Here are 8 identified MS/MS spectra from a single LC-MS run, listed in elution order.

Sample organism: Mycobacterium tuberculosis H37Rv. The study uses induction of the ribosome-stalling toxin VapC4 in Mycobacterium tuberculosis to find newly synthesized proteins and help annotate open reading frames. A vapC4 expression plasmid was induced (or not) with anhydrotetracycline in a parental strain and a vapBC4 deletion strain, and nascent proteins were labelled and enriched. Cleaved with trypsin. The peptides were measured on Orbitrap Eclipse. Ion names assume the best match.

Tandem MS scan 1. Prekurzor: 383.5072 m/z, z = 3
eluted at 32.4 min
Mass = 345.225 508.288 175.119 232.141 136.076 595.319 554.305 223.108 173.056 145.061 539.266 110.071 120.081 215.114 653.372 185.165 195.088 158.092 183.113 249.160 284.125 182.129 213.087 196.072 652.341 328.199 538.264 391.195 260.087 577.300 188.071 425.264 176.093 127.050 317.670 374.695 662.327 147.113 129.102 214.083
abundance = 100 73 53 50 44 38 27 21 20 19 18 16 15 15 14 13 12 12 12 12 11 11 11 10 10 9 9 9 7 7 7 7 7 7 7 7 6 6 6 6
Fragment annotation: 147.11 [y1]; 183.11 [y3 2+]; 577.30 [y5]; 195.09 [b2]; 129.10 [y1-H2O]; 213.09 [b4-H2O 2+]; 110.07 [Imm-H]; 120.08 [Imm-F]
Putative peptide: HGM(ox)TEPDAFK (prob. 0.90)
Residues whose order the peaks leave open: H1-G2, M3-E5, P6-D7, A8-F9
Likely also present: DGSYLGR (2+), giving 173.06 [b2]; 175.12 [y1]; 232.14 [y2]; 260.09 [b3]; 345.23 [y3]; 508.29 [y4]; 595.32 [y5]; 652.34 [y6]

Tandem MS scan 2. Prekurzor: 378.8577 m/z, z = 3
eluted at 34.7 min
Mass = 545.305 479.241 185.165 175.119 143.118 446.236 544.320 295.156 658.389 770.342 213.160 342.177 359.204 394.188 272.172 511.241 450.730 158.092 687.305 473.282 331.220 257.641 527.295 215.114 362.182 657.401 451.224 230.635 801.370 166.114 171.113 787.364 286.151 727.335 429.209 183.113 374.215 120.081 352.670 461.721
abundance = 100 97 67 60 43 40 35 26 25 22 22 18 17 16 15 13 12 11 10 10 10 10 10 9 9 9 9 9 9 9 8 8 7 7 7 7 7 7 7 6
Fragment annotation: 175.12 [y1]; 331.22 [y2]; 166.11 [y2 2+]; 230.64 [y3 2+]; 295.16 [y4 2+]; 352.67 [y5 2+]; 511.24 [y8 2+]; 171.11 [b2]; 158.09 [y1-NH3]; 286.15 [y4-H2O 2+]; 687.31 [y5-NH3]; 479.24 [y8-CH4SO 2+]; 143.12 [a2]
Putative peptide: IGIM(ox)DEERR (prob. 0.99)
Residues whose order the peaks leave open: I3-M4
Likely also present: VLVSPSR (2+), giving 213.16 [b2]; 359.20 [y3]; 446.24 [y4]; 545.31 [y5]; 658.39 [y6]

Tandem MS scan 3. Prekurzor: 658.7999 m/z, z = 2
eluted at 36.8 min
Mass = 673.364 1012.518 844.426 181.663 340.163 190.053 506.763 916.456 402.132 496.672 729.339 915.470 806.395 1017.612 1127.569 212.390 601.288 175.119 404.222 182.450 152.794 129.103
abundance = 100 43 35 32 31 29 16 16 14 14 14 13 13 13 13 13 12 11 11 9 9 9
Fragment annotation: 175.12 [y1]; 404.22 [y4]; 673.36 [y7]; 844.43 [y9]; 915.47 [y10]; 1012.52 [y11]; 506.76 [y11 2+]; 190.05 [b1]; 402.13 [b3]; 340.16 [int. PAGN]
Putative peptide: (ac)-M(ox)DPAGNPATGTAR (prob. 0.99)
Residues whose order the peaks leave open: G5-N6, P7-T9, G10-A12

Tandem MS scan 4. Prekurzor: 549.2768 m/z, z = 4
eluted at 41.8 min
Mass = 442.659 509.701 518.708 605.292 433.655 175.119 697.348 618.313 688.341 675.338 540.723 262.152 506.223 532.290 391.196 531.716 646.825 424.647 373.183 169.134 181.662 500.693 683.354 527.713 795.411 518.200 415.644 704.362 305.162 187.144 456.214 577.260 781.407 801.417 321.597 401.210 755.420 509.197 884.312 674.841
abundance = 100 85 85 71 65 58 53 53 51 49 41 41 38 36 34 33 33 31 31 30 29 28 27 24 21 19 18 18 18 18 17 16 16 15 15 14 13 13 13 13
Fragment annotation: 175.12 [y1]; 391.20 [y3]; 506.22 [y4]; 605.29 [y5]; 704.36 [y6]; 801.42 [y7]; 401.21 [y7 2+]; 618.31 [b10 2+]; 646.83 [b11 2+]; 697.35 [b12 2+]; 795.41 [b14 2+]; 373.18 [y3-H2O]; 688.34 [b12-H2O 2+]
Putative peptide: RTETHERPIDGTPVVDTDR (prob. 0.90)
Residues whose order the peaks leave open: R1-D10, T17-D18

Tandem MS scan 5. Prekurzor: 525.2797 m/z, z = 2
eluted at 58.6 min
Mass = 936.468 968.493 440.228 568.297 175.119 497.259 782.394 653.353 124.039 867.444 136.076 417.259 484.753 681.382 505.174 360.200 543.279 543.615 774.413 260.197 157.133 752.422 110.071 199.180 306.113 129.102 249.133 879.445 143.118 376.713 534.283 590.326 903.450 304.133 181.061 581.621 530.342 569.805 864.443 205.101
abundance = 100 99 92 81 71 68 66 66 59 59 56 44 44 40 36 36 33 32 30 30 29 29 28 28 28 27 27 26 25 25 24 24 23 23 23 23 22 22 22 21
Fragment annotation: 260.20 [y2]; 653.35 [y5]; 782.39 [y6]; 879.45 [y7]; 440.23 [y7 2+]; 936.47 [y8]; 903.45 [b8]; 129.10 [y1-H2O]; 143.12 [a2]; 136.08 [Imm-Y]
Putative peptide: IGPEYTELK (prob. 0.99)
Residues whose order the peaks leave open: Y5-E7

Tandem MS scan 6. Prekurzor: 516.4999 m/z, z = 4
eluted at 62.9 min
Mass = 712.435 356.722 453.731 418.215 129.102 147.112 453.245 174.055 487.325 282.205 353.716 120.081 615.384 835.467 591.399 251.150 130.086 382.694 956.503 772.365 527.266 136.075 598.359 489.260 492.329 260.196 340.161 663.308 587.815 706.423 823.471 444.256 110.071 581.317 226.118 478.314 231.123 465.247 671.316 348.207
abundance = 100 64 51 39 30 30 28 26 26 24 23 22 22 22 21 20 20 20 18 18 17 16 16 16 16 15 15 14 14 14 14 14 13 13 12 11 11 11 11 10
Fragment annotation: 147.11 [y1]; 663.31 [y5]; 382.69 [b7 2+]; 418.22 [b8 2+]; 453.73 [b9 2+]; 527.27 [b10 2+]; 129.10 [y1-H2O]; 130.09 [y1-NH3]; 120.08 [b2-NH3 2+]; 110.07 [Imm-H]; 136.08 [Imm-Y]
Putative peptide: RVAGHDQAAFAEFYDHTK (prob. 0.90)
Residues whose order the peaks leave open: R1-Q7, A11-F13, Y14-T17
Likely also present: LKHLVDEPQNLIK (3+), giving 260.20 [y2]; 487.33 [y4]; 492.33 [b4]; 591.40 [b5]; 615.38 [y5]; 706.42 [b6]; 712.44 [y6]; 835.47 [b7]; 956.50 [y8]

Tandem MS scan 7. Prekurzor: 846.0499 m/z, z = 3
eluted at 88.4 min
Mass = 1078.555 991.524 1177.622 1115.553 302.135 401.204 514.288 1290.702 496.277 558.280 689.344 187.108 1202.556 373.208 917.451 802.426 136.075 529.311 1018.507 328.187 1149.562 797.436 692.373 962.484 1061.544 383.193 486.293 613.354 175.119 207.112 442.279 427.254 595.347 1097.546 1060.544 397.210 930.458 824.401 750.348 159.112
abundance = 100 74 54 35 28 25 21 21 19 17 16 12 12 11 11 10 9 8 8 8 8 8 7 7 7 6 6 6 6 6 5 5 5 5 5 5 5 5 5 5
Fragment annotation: 175.12 [y1]; 442.28 [y4]; 529.31 [y5]; 689.34 [y6]; 802.43 [y7]; 917.45 [y8]; 1018.51 [y9]; 1115.55 [y10]; 558.28 [y10 2+]; 1097.55 [y10-H2O]; 750.35 [b7-NH3]; 207.11 [a2]; 136.08 [Imm-Y]
Putative peptide: YAAANYIYDDSSSPTDLC(cam)SGPLR (prob. 0.90)
Residues whose order the peaks leave open: Y1-S13, G20-L22
Likely also present: SVDVLVSPTTPTTAFR (2+), giving 187.11 [b2]; 302.14 [b3]; 401.20 [b4]; 514.29 [b5]; 613.35 [b6]; 692.37 [y6]; 991.52 [y9]; 1078.56 [y10]; 1177.62 [y11]; 1290.70 [y12]

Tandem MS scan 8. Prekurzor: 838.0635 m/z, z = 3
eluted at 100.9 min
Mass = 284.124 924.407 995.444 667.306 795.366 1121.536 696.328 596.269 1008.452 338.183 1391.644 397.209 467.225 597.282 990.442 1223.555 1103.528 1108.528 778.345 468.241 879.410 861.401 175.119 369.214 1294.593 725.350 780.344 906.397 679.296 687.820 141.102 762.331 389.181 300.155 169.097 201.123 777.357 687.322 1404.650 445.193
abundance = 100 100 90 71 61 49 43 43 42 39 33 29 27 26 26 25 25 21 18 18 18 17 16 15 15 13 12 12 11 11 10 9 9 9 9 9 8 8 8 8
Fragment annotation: 175.12 [y1]; 338.18 [y2]; 467.23 [y3]; 596.27 [y4]; 667.31 [y5]; 795.37 [y6]; 924.41 [y7]; 995.44 [y8]; 1108.53 [y9]; 1223.56 [y10]; 1294.59 [y11]; 1391.64 [y12]; 696.33 [y12 2+]; 300.16 [b3]; 679.30 [b6]; 780.34 [b7]; 879.41 [b8]; 1008.45 [b9]; 1121.54 [b10]; 1404.65 [b13]; 777.36 [y6-H2O]; 778.35 [y6-NH3]; 389.18 [y6-H2O 2+]; 906.40 [y7-H2O]; 687.32 [y12-H2O 2+]; 762.33 [b7-H2O]; 861.40 [b8-H2O]; 990.44 [b9-H2O]; 1103.53 [b10-H2O]; 141.10 [int. PA-CO]; 169.10 [int. PA]; 201.12 [int. TV]; 284.12 [int. PAD]; 397.21 [int. IPAD]; 445.19 [int. DTVE]; 687.82 [y12-H2O 2+ iso1]
Putative peptide: LGETYDTVEIPADLAEQAEEYR (prob. 0.99)
Residues whose order the peaks leave open: L1-E3, T4-D6